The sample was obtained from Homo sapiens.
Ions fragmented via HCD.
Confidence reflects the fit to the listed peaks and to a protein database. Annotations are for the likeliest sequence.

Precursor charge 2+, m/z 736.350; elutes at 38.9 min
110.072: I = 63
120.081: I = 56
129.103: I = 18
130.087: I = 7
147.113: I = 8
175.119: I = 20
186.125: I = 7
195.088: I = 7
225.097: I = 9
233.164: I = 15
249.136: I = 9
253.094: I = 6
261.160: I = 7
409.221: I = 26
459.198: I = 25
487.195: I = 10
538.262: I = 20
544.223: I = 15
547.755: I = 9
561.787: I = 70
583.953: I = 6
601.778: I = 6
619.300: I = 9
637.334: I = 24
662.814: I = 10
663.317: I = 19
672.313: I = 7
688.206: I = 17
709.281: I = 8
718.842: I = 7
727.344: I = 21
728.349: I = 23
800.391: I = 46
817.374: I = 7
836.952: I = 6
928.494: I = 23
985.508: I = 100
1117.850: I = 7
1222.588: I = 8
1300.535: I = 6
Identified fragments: 110.072 imm(H); 120.081 imm(F); 175.119 y1; 186.125 int GK; 195.088 int HG; 225.097 int DH-CO; 253.094 int DH; 409.221 y3; 459.198 a4; 487.195 b4; 538.262 y4; 544.223 b5; 561.787 y9 2+; 619.300 y10 2+; 637.334 y5; 662.814 y11 2+; 672.313 b6; 727.344 parent-H2O 2+; 800.391 y6; 817.374 b7-H2O; 928.494 y7; 985.508 y8
Suggested sequence: FSDHGKYVESFR, 99%
Modifications: none
Elemental formula: C67H94N18O20
Calculated monoisotopic mass: 1470.6892 Da
Intensity explained: 76%
Observed mass: 1470.685 Da